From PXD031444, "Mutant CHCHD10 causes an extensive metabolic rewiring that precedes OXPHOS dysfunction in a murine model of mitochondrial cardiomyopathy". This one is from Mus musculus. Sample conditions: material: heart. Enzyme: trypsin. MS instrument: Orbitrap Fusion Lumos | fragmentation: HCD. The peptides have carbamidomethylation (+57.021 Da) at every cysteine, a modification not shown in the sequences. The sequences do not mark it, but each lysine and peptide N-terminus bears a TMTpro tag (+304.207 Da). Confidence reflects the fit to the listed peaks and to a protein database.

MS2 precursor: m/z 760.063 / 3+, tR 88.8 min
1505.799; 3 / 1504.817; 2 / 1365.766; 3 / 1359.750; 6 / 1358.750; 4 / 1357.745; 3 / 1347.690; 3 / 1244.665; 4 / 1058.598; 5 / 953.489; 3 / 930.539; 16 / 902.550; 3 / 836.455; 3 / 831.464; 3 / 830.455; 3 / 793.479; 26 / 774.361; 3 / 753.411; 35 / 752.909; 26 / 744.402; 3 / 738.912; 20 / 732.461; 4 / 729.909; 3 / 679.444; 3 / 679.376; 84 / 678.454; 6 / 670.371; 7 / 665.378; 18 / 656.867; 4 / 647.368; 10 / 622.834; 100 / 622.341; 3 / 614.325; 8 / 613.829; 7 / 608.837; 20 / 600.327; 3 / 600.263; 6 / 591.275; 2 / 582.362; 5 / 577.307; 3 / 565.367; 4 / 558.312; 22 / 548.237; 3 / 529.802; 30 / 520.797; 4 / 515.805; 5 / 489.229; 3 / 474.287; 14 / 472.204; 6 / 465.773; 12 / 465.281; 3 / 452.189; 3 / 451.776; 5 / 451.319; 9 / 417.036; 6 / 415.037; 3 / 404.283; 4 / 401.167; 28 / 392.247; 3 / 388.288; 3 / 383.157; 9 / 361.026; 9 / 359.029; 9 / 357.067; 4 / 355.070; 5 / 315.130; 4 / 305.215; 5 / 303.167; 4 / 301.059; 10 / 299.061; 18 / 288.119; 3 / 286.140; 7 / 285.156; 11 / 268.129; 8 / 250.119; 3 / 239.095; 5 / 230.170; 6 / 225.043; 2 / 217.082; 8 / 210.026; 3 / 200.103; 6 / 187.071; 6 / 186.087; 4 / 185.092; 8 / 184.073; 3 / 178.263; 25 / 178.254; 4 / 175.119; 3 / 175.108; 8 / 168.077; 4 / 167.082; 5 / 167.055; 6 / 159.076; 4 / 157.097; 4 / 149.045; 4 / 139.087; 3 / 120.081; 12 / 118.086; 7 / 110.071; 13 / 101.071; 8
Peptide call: FLLDHQGELFPSTDAQGV - firm, 99%
Chemical formula: C97[13C]7H157N23[15N]2O32 | Calculated monoisotopic mass: 2277.1602 Da | Matched intensity: 65% | Cleavages seen: 13 of 17 | Source protein: Rho GTPase-activating protein 1 (Arhgap1, Q5FWK3) | Species: Mus musculus | Neutral mass: 2277.167 Da | Stretches of unproven order: F1-L2, P11-T13, D14-A15
Matched peaks: 622.834 is b_8++; 679.376 is b_9++; 753.411 is b_10++ 13C; 529.802 is b_6++; 401.167 is int PSTD; 752.909 is b_10++; 793.479 is b_4; 558.312 is b_7++; 930.539 is b_5; 110.071 is imm H; 465.773 is b_5++; 120.081 is imm F; 285.156 is y_3-H2O; 614.325 is b_8-NH3++; 217.082 is int TD; 101.071 is imm Q; 185.092 is int PS; 175.108 is y_2; 286.140 is y_3-NH3; 613.829 is b_8-H2O++; 670.371 is b_9-H2O++; 118.086 is y_1; 678.454 is b_3; 472.204 is y_5-NH3; 1359.750 is b_9 13C2; 200.103 is int AQ; 600.263 is int PSTDAQ; 187.071 is int GE; 305.215 is intact tag; 1058.598 is b_6; 167.082 is int PS-H2O; 159.076 is int GE-CO; 303.167 is y_3; 186.087 is int QG; 1244.665 is b_8; 315.130 is int QGE; 157.097 is y_2-H2O; 1358.750 is b_9 13C; 520.797 is b_6-H2O++; 565.367 is b_2; 1357.745 is b_9; 744.402 is b_10-NH3++; 774.361 is y_8; 489.229 is y_5; 452.189 is int HQGE; 288.119 is int TDA; 1504.817 is b_10